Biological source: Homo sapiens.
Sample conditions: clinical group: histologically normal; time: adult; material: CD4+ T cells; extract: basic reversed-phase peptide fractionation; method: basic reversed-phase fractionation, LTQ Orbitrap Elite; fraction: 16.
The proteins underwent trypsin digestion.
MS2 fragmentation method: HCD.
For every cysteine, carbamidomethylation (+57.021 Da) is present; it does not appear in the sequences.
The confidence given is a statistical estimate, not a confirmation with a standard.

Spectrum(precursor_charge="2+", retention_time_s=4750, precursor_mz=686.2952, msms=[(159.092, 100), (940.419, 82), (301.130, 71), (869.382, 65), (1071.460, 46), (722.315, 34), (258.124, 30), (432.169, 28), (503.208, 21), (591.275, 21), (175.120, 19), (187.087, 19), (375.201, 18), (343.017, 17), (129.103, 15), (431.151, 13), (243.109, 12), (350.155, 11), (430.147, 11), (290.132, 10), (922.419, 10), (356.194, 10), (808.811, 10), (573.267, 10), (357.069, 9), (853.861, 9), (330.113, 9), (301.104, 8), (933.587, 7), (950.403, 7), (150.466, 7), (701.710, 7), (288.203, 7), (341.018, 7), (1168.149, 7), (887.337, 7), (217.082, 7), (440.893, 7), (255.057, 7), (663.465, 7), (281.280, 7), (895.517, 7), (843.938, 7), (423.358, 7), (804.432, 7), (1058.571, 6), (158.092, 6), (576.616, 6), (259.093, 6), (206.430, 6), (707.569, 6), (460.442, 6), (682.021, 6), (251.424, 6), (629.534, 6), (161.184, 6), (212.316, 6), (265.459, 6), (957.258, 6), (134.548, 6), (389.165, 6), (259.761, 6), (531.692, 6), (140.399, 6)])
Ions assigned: 159.092: immonium W, 940.419: y8, 301.130: b2, 869.382: y7, 1071.460: y9, 722.315: y6, 432.169: b3, 503.208: b4, 591.275: y5, 175.120: y1, 375.201: y3, 350.155: int. MAF, 573.267: y5-H2O, 217.082: int. SE, 158.092: y1-NH3, 389.165: int. WMA
Assignment: (carb)-AWMAFMSEAER (almost certain)
PTMs: carbamylation on the N-terminus | Monoisotopic mass: 1370.5747 Da | Mass error: +0.8 ppm | Explained intensity: 57% | Source protein: Protein kinase C and casein kinase substrate in neurons protein 2 (PACSIN2, Q9UNF0) | Location: 82-92 | Taxon: Homo sapiens | Measured neutral mass: 1370.576 Da